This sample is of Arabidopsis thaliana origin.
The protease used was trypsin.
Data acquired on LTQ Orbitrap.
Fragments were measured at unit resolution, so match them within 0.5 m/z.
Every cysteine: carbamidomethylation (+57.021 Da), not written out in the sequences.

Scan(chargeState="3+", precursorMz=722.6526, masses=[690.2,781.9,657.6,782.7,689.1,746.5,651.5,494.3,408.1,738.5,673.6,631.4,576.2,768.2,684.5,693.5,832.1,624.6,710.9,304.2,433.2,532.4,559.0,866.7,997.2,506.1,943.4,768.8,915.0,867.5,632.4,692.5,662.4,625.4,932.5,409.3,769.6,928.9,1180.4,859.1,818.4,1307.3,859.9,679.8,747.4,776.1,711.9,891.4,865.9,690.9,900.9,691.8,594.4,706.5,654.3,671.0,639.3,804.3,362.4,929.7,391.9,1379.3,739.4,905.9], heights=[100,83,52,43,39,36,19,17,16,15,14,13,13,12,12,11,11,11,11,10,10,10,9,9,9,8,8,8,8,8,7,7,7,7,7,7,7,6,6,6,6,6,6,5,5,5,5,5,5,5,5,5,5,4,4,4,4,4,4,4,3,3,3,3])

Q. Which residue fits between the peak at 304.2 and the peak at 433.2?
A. The gap amounts to 129.0; the matching residue is glutamate (E) at residue mass 129.0.

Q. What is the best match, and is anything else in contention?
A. LGS(ph)S(ph)VSVEMEKLDVVEER
Probability correct: 95%
Not ruled out: n/a

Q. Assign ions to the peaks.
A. parent-H3PO4 3+ = 690.2 | y13 2+ = 781.9 | y11 2+ = 689.1 | y6 = 746.5 | y8 2+ = 494.3 | y12 2+ = 738.5 | y5 = 631.4 | a5 = 576.2 | b13 2+ = 768.2 | y10 2+ = 624.6 | b12 2+ = 710.9 | y2 = 304.2 | y3 = 433.2 | y4 = 532.4 | y9 2+ = 559.0 | y15 2+ = 915.0 | y6 isotope = 747.4 | a8 = 891.4 | y15-H3PO4 2+ = 865.9 | b11 2+ = 654.3 | y15-H2O 2+ = 905.9

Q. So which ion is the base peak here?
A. Assignment for m/z 690.2: parent-H3PO4 3+, i.e. the whole peptide after loss of phosphoric acid.

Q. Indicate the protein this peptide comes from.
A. ABC transporter A family member 4 (ABCA4, Q9STT8), residues 582 to 599 (other genes whose proteins hold it: 2).

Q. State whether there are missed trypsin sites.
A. 1, namely after K11.

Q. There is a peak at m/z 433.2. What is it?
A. At m/z 433.2 the ion is y3, which denotes the last 3 residues (EER), charge 1+.